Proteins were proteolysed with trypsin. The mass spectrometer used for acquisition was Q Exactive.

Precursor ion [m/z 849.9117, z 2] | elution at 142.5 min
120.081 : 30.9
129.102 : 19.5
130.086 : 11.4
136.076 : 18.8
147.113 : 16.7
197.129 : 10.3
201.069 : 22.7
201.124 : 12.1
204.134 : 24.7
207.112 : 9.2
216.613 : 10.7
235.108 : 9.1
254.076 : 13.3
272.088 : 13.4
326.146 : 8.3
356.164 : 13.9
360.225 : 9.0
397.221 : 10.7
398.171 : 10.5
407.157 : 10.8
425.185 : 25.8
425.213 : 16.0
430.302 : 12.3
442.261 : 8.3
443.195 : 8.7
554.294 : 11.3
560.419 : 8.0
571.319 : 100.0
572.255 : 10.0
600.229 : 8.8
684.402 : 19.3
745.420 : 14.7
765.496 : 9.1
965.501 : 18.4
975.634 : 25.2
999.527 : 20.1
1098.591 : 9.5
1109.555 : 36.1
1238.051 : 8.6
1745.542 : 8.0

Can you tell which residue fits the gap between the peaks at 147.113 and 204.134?
Measured gap 57.021 versus residue mass 57.021: a match to glycine (G).

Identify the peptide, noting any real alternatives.
(-17.03)-QIMSFGSGYGGNSLLGK (confidence 0.99)

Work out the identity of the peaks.
147.11: y1+
204.13: y2+
430.30: y4+
745.42: y8+
965.50: y10+
1109.56: y12+
356.16: b3+
443.20: b4+
129.10: y1-H2O+
130.09: y1-NH3+
207.11: b2-H2O+
425.19: b4-H2O+
572.26: b5-H2O+
197.13: a2+
120.08: immonium F
136.08: immonium Y